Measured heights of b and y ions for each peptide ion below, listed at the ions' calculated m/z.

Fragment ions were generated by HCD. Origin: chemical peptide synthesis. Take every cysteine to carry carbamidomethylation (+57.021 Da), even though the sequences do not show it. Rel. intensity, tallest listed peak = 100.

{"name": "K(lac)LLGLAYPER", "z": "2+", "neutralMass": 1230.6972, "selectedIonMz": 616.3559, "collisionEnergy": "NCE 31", "masses": [175.12,299.20,304.16,314.21,401.21,427.29,459.76,484.31,529.30,564.28,597.40,635.31,668.43,748.40,805.42,831.50,918.50,1031.59], "heights": [34,2,2,47,28,19,1,6,1,17,1,33,1,13,64,2,100,19], "label": ["y1","b5 2+","y2","b2","y3","b3","y8 2+","b4","b9 2+","y4","b5","y5","b6","y6","y7","b7","y8","y9"]}

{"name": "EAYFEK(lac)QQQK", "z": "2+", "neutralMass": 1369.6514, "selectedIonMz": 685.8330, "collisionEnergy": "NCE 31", "masses": [147.11,201.09,275.17,364.15,403.23,504.26,531.29,585.79,621.31,731.40,860.45,968.44,1007.52,1170.58,1224.55,1241.62], "heights": [100,49,11,11,8,11,13,14,3,32,60,1,42,11,1,8], "label": ["y1","b2","y2","b3","y3","y7 2+","y4","y8 2+","y9 2+","y5","y6","b7","y7","y8","b9","y9"]}

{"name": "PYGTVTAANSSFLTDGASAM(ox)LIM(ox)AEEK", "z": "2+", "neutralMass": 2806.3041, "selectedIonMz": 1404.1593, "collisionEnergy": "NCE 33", "masses": [261.12,276.16,318.14,419.19,476.24,623.27], "heights": [82,44,48,100,62,72], "label": ["b2","y2","b3","b4","y4","y5"]}

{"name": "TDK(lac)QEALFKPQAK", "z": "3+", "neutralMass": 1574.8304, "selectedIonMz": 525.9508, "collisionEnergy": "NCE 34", "masses": [147.11,217.08,218.15,359.72,416.26,417.20,443.26,451.78,516.30,571.36,674.30,680.39,718.42,737.90,831.51,902.55,1031.59,1159.65], "heights": [44,16,28,7,9,12,100,8,7,18,8,23,39,13,22,18,22,5], "label": ["y1","b2","y2","y6 2+","y7 2+","b3","y4","y8 2+","y9 2+","y5","b5","y11 2+","y6","y12 2+","y7","y8","y9","y10"]}

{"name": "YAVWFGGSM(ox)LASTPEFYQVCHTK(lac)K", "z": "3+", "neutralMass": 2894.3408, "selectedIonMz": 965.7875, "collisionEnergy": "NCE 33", "masses": [147.11,235.11,334.18,347.23,422.72,448.28,520.26,585.34,667.32,868.40,1015.43,1128.52,1375.12], "heights": [4,100,30,12,2,10,16,17,7,2,3,3,2], "label": ["y1","b2","b3","y2","y6 2+","y3","b4","y4","b5","b8","b9","b10","b23 2+"]}

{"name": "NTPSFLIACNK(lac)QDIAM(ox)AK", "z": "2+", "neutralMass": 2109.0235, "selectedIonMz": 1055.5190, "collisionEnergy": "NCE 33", "masses": [147.11,216.10,218.15,365.19,400.18,436.22,549.31,660.34,664.33,792.39,1106.55], "heights": [62,100,62,51,15,77,40,22,42,27,33], "label": ["y1","b2","y2","y3","b4","y4","y5","b6","y6","y7","y9"]}

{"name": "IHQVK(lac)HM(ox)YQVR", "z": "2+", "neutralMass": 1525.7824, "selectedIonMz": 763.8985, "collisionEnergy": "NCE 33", "masses": [175.12,251.15,379.21,478.28,565.31,707.36,849.40,1049.52,1148.59,1276.65], "heights": [14,100,57,15,20,36,21,20,24,34], "label": ["y1","b2","b3","b4","y4","y10 2+","y6","y7","y8","y9"]}